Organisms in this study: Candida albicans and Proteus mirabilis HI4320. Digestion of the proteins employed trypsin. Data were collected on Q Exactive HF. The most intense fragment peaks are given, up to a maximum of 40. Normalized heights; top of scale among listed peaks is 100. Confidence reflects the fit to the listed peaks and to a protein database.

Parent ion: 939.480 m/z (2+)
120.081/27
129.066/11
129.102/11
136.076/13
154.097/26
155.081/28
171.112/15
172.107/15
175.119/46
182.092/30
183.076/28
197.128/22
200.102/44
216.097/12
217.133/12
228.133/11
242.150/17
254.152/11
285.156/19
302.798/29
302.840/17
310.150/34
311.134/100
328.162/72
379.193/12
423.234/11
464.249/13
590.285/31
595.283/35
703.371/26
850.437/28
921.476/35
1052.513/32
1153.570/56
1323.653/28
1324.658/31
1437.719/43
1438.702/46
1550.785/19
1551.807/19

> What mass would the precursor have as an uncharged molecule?
Mass (neutral) 1876.945 Da, computed as (m/z − 1.00728) × 2.

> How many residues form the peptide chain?
Length: 17 residues.

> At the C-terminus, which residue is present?
Arginine, written R.

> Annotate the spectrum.
120.081 -> F immonium; 171.112 -> int GL; 172.107 -> a2; 175.119 -> y1; 182.092 -> b2-H2O; 183.076 -> b2-NH3; 200.102 -> b2; 216.097 -> int SQ; 228.133 -> int IN; 242.150 -> int QI; 285.156 -> int ING; 310.150 -> b3-H2O; 311.134 -> b3-NH3; 328.162 -> b3; 423.234 -> b4-H2O; 590.285 -> y5; 595.283 -> b6-NH3; 703.371 -> y6; 850.437 -> y7; 921.476 -> y8; 1052.513 -> y9; 1153.570 -> y10; 1323.653 -> y12; 1324.658 -> y12+i; 1437.719 -> y13; 1550.785 -> y14

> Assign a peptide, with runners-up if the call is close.
QAQINGLTMAFISQAER [secure]